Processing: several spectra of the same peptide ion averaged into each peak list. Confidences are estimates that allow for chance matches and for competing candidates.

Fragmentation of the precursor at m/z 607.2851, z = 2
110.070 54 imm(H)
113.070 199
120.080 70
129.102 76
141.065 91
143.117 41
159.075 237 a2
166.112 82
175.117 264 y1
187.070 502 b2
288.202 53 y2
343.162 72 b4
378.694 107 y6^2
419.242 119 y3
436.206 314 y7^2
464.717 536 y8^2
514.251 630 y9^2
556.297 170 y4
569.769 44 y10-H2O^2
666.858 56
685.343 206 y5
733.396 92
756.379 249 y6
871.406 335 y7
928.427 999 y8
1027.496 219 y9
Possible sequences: {"GEVGN(+0.98)AEHMLR": "99%"}
Mods: deamidation on N5
Molecular formula: C49H80N16O18S
Intensity explained: 88%
Bonds covered: 9 of 10
Organism: Escherichia coli
Order not fixed by the main ion series: G1-E2

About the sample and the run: This one is from Escherichia coli. Fragmentation was carried out by HCD.